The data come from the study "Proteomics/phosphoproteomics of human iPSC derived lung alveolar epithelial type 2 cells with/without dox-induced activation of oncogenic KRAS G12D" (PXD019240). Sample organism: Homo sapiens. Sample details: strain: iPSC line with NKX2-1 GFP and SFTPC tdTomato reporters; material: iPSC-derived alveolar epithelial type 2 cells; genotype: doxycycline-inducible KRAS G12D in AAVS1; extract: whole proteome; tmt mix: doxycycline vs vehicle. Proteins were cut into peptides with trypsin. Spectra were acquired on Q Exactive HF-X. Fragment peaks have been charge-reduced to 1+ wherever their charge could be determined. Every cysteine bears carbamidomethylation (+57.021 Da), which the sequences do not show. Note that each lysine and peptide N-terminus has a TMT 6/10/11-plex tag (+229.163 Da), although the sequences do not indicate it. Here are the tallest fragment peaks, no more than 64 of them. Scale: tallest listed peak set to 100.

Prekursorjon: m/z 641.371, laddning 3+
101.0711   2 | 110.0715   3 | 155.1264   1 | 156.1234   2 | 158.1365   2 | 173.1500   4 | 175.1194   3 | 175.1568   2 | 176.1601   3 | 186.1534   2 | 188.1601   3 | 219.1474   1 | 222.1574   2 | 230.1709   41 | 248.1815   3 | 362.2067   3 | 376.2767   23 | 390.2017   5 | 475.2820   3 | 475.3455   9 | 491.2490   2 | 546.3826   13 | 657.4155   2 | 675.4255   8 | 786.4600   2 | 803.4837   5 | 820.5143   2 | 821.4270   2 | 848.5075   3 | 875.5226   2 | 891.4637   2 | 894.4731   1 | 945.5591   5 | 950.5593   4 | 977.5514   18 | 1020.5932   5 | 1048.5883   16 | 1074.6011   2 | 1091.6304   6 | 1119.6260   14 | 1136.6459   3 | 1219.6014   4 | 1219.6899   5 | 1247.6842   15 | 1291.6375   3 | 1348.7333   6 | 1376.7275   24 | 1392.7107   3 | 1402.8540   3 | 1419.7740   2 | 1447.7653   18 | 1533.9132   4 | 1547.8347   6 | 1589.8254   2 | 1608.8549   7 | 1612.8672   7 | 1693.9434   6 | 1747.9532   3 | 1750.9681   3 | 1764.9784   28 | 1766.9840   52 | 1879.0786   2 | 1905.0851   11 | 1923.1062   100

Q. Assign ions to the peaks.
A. {"101.07": "immonium Q", "230.17": "whole tag", "362.21": "a1", "376.28": "y1", "390.20": "b1", "475.35": "y2", "491.25": "b2", "546.38": "y3", "657.42": "y4-H2O", "675.43": "y4", "786.46": "y5-NH3", "803.48": "y5", "820.51": "a3", "848.51": "b3", "945.56": "y7", "977.55": "b4", "1020.59": "a5", "1048.59": "b5", "1074.60": "y8", "1091.63": "a6", "1119.63": "b6", "1219.69": "a7", "1247.68": "b7", "1348.73": "a8", "1376.73": "b8", "1419.77": "a9", "1447.77": "b9"}

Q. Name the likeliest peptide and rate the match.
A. CTKEAAQEAVK
Estimated probability: 0.99

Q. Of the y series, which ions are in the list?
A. y1, y2, y3, y4, y5, y7 and y8.

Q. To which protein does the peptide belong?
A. Heterogeneous nuclear ribonucleoprotein Q (SYNCRIP, O60506), residues 211 to 221.

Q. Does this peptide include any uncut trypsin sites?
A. Yes, 1; the enzyme did not cut after K3.